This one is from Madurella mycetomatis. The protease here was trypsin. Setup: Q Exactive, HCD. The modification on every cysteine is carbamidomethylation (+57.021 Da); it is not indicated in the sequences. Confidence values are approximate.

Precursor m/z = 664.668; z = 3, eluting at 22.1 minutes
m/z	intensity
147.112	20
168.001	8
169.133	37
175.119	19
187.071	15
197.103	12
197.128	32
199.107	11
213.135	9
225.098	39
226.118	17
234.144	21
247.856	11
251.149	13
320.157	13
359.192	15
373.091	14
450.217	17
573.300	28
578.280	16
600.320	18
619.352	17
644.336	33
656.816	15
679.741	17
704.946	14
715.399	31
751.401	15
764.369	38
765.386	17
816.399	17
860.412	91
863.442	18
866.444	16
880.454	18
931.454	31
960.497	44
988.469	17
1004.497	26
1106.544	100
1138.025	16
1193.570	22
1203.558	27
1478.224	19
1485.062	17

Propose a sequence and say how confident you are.
RTVSEATDATPVVSGATDSK (99%)

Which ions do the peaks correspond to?
147.112 = y1, 234.144 = y2, 450.217 = y4, 573.300 = b5, 578.280 = y6, 644.336 = b6, 764.369 = y8, 860.412 = b8, 863.442 = y9, 931.454 = b9, 960.497 = y10